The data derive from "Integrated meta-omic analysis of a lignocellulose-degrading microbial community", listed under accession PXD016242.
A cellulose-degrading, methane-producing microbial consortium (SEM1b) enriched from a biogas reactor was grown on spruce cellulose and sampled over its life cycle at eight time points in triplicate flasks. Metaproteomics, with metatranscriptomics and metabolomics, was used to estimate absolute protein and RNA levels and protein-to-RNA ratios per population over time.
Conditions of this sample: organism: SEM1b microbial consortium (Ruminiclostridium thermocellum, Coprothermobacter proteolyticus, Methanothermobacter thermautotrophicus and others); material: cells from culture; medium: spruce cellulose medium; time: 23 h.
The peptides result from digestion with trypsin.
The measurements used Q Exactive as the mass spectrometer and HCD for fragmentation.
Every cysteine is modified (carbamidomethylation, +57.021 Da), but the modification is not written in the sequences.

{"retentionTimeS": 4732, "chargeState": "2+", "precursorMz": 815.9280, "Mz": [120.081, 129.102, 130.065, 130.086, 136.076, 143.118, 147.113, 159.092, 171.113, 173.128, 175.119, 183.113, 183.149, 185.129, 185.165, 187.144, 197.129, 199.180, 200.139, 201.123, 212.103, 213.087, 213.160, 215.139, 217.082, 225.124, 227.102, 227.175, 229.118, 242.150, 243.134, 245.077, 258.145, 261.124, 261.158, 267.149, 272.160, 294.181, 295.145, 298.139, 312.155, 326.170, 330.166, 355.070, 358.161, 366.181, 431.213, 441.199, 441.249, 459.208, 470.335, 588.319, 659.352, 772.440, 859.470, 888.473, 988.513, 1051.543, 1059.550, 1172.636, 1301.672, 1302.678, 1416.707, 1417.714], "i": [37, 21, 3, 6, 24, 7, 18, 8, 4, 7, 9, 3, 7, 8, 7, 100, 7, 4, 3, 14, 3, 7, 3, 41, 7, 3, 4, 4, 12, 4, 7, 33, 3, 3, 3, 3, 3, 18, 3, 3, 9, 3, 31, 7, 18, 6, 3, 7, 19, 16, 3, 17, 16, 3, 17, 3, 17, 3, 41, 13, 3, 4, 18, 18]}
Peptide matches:
* TLDELADTIAFFFK, confident, 99%
Molecular formula: C78H115N15O23
Theoretical neutral mass: 1629.8290 Da
Mass error: +7.6 ppm
Matched intensity: 79%
Backbone bonds with an ion: 11 of 13
Species: Tepidanaerobacter acetatoxydans
Observed mass: 1629.841 Da
Order taken from the database: T1-L2, D7-T8
Assigned peaks: {"120.081": "immonium F", "129.102": "y1-H2O", "130.086": "y1-NH3", "147.113": "y1", "185.129": "int LA", "187.144": "a2", "197.129": "b2-H2O", "201.123": "int LD-CO", "215.139": "b2", "217.082": "int DT", "225.124": "int EL-H2O", "229.118": "int LD", "243.134": "int EL", "245.077": "int DE", "267.149": "int FF-CO", "294.181": "y2", "295.145": "int FF", "312.155": "b3-H2O", "330.166": "b3", "358.161": "int LDE", "366.181": "int AFF", "431.213": "a4", "441.199": "b4-H2O", "441.249": "y3", "459.208": "b4", "588.319": "y4", "659.352": "y5", "772.440": "y6", "988.513": "y8", "1059.550": "y9", "1172.636": "y10", "1301.672": "y11", "1302.678": "y11 13C", "1416.707": "y12", "1417.714": "y12 13C"}